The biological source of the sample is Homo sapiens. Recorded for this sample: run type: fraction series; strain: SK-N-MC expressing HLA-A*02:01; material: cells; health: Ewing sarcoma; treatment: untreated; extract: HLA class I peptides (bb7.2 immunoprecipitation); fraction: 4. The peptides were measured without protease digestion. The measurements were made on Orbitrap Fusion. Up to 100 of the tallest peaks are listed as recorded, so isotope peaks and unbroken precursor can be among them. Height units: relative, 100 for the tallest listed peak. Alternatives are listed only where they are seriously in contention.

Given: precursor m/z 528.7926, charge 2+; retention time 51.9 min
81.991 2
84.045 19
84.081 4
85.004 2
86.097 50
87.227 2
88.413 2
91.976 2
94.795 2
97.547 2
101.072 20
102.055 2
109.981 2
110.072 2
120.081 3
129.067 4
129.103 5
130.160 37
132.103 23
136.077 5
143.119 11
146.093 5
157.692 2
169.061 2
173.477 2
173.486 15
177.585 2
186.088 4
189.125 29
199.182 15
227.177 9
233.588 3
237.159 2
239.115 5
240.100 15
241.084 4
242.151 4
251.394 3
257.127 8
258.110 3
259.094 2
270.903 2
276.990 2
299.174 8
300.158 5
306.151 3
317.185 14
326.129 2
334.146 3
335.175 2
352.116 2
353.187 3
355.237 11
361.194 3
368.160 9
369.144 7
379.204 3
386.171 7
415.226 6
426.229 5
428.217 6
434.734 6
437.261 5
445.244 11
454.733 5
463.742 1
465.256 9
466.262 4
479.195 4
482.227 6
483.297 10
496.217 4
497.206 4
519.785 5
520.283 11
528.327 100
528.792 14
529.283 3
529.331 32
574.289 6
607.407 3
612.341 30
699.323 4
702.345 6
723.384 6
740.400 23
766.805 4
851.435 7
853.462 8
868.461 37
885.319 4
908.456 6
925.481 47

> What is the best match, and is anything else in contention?
LLQQEQQGL
Assignment confidence: probable
Other possibilities: none found

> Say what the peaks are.
immonium E-H2O (84.045); immonium L/I (86.097); immonium Q (101.072); immonium E (102.055); y1 (132.103); internal QG (186.088); y2 (189.125); a2 (199.182); b2 (227.177); internal QE-H2O (240.100); internal LQ (242.151); internal QQ (257.127); internal QE (258.110); y3-H2O (299.174); y3-NH3 (300.158); y3 (317.185); b3 (355.237); internal QQE-H2O (368.160); internal QQE (386.171); y4-NH3 (428.217); y4 (445.244); b4 (483.297); prec-H2O^2 (519.785); prec-NH3^2 (520.283); prec^2 (528.792); y5 (574.289); b5 (612.341); y6 (702.345); b6 (740.400); b7-NH3 (851.435); b7 (868.461); b8-NH3 (908.456); b8 (925.481)

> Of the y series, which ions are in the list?
y1, y2, y3, y4, y5 and y6.

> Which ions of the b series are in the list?
b2, b3, b4, b5, b6, b7 and b8.

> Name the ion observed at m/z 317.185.
m/z 317.185 is y3: the last 3 residues (QGL), charge 1+.